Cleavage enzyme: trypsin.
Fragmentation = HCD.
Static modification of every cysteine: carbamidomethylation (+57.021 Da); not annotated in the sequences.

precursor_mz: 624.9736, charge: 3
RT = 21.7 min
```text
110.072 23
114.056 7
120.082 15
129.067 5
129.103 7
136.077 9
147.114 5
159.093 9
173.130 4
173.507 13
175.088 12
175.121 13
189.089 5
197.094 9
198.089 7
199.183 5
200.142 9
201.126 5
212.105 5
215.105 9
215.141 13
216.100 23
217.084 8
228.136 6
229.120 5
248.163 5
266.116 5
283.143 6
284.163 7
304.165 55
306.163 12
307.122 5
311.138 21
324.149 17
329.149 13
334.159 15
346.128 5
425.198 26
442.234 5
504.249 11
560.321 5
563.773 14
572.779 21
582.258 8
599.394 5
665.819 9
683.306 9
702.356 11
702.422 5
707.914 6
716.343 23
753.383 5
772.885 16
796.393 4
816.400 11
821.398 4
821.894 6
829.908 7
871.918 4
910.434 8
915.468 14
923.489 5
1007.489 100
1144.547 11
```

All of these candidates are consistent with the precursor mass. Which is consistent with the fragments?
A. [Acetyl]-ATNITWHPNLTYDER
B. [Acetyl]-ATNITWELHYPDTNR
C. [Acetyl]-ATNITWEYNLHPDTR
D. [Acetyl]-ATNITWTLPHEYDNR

A, which is [Acetyl]-ATNITWHPNLTYDER. Compare the matched b and y ions: 18 for A, 11 for B, 11 for C and 11 for D.

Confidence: very high
Ions assigned: imm. H = 110.072 | b1 = 114.056 | imm. Y = 136.077 | imm. W = 159.093 | y1 = 175.121 | b2-H2O = 197.094 | TN-H2O internal = 198.089 | NI-CO internal = 200.142 | PN internal = 212.105 | b2 = 215.105 | IT internal = 215.141 | TN internal = 216.100 | NI internal = 228.136 | y2 = 304.165 | b3-H2O = 311.138 | WH internal = 324.149 | b3 = 329.149 | b7-NH3++ = 425.198 | b4 = 442.234 | y8++ = 504.249 | y9-H2O++ = 563.773 | y9++ = 572.779 | y4 = 582.258 | y10++ = 665.819 | y5 = 683.306 | y11++ = 716.343 | y12++ = 772.885 | y6 = 796.393 | y13-NH3++ = 821.398 | y13-NH3++ 13C = 821.894 | y13++ = 829.908 | y14-NH3++ = 871.918 | y7 = 910.434 | y8 = 1007.489 | y9 = 1144.547